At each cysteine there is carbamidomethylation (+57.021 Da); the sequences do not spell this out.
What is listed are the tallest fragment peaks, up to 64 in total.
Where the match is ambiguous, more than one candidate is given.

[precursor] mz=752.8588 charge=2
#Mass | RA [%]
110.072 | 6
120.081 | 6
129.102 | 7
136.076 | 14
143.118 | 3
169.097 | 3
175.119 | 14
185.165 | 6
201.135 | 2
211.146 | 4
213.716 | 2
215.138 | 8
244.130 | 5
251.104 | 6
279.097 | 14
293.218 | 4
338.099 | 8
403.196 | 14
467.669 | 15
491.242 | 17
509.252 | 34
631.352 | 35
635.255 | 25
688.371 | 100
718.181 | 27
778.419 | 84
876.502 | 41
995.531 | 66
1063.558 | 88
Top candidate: YDYDGIFGTALNR
Match confidence: 0.90
Next best: n/a
Modifications: none | Elemental formula: C68H97N17O22 | Monoisotopic mass: 1503.6994 Da | Mass error: +2.4 ppm | Explained intensity: 39% | Backbone bonds with an ion: 5 of 12 | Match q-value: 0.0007 | Species: Chlamydomonas reinhardtii | Measured neutral mass: 1503.703 Da
Ion assignments:
y1+	175.119
y6+	631.352
y7+	778.419
y10+	1063.558
b2+	279.097
a2+	251.104
immonium F	120.081
immonium Y	136.076

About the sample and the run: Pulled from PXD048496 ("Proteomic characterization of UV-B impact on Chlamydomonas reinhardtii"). The sample comes from Chlamydomonas reinhardtii. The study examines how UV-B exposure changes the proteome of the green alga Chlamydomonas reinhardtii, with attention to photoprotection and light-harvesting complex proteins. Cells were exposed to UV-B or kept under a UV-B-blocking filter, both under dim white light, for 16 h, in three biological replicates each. Experimental condition: material: cells, membrane-enriched pellet; treatment: control (UV-B blocked); time: 16 h; medium: High Salt Medium. The digesting enzyme was trypsin. The mass spectrometer was Q Exactive HF.